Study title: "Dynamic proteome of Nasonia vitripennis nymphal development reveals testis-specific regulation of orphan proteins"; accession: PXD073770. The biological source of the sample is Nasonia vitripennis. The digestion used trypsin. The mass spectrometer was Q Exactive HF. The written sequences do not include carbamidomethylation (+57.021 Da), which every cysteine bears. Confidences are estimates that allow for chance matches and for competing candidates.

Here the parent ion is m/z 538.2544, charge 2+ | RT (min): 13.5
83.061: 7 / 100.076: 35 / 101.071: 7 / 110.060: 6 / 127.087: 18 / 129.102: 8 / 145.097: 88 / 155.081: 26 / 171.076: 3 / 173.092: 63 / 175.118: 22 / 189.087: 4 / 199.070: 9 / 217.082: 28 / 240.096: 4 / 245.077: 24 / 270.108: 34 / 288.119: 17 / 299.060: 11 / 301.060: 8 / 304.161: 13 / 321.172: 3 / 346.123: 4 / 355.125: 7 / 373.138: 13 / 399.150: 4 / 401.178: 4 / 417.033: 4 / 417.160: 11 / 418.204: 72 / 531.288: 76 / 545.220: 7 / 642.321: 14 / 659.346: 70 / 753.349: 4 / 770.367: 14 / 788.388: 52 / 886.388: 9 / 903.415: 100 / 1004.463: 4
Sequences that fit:
  ATDEQINER: almost certain
Theoretical neutral mass: 1074.4942 Da
Precursor error: +0.1 ppm
Matched intensity: 84%
Bonds covered: 8 of 8
Source protein: Bleomycin hydrolase (100117484, A0A7M7H9Q7)
Organism: Nasonia vitripennis
Ions assigned: y7 at 903.415 | a2 at 145.097 | y4 at 531.288 | y3 at 418.204 | y5 at 659.346 | b2 at 173.092 | y6 at 788.388 | b3-H2O at 270.108 | int. TD at 217.082 | b2-H2O at 155.081 | int. DE at 245.077 | y1 at 175.118 | b3 at 288.119 | y5-NH3 at 642.321 | y2 at 304.161 | b4 at 417.160 | y7-NH3 at 886.388 | int. TD-H2O at 199.070 | b5 at 545.220 | immonium Q at 101.071 | int. TD-CO at 189.087 | b4-H2O at 399.150 | y8 at 1004.463 | int. TDE at 346.123 | y3-NH3 at 401.178 | y5-H2O++ at 321.172